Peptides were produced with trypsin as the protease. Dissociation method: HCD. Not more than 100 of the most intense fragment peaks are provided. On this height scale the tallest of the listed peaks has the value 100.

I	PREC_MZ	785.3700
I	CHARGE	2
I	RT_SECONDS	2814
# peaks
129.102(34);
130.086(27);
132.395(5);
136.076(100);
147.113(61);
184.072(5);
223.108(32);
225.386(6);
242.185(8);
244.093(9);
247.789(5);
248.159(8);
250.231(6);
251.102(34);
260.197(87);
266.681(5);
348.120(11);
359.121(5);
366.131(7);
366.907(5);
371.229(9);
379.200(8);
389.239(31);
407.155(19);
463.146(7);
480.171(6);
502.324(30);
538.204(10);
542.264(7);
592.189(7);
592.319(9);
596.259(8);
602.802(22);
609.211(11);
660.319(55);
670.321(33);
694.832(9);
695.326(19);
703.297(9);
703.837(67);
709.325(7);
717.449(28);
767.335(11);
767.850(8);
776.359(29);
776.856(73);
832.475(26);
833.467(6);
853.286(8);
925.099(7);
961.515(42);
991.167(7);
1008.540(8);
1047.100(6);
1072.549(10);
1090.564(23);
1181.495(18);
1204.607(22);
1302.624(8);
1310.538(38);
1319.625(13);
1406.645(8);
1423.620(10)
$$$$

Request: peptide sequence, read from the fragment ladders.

The precursor appears at m/z 785.3700 with charge 2+; its neutral mass is 1568.725 Da.

y ions, from the C-terminus, starting at water plus a proton (19.018):
y1 147.113: +128.095 = K
y2 260.197: +113.084 = L/I
y3 389.239: +129.042 = E
y4 502.324: +113.085 = L/I
y6 717.449: +215.125 = a gap that could be K + S
y7 832.475: +115.026 = D
y8 961.515: +129.040 = E
y9 1090.564: +129.049 = E
y10 1204.607: +114.043 = N
y11 1319.625: +115.018 = D
y12 1406.645: +87.020 = S
Last y ion to whole peptide (MH+): 163.09 = Y

b ladder (N-terminus first), start = proton (1.007):
b2 251.102: +250.095 = a gap that could be S + Y
b3 366.131: +115.029 = D
b4 480.171: +114.040 = N
b5 609.211: +129.040 = E
b7 853.286: +244.075 = a gap that could be D + E, or M(+15.99) + P
b? 1181.495: +328.209 = a gap, not read here
b? 1310.538: +129.043 = E
b? 1423.620: +113.082 = L/I
From the last b ion to the whole peptide (MH+ - H2O): 128.10 = K

These steps get as far as YSDNEED<gap 215.125>LELK, leaving the gaps open. L is written for L/I.

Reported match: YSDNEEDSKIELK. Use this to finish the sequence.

215.125 Da is SK, whose residues add up to 215.127.
The whole peptide comes to 1568.721 Da, against 1568.725 measured.

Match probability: 0.99
Explained peaks:
mz,ion
129.10,y1-H2O+
130.09,y1-NH3+
136.08,Y immonium
147.11,y1+
223.11,a2+
242.19,y2-H2O+
244.09,int NE
251.10,b2+
260.20,y2+
348.12,b3-H2O+
359.12,int DNE
366.13,b3+
371.23,y3-H2O+
389.24,y3+
463.15,b4-NH3+
480.17,b4+
502.32,y4+
592.19,b5-NH3+
602.80,y10++
609.21,b5+
660.32,y11++
694.83,y12-H2O++
695.33,y12-NH3++
703.84,y12++
717.45,y6+
776.36,parent-H2O++
776.86,parent-NH3++
832.48,y7+
853.29,b7+
961.52,y8+
1072.55,y9-H2O+
1090.56,y9+
1181.50,b10+
1204.61,y10+
1310.54,b11+
1319.63,y11+
1406.65,y12+
1423.62,b12+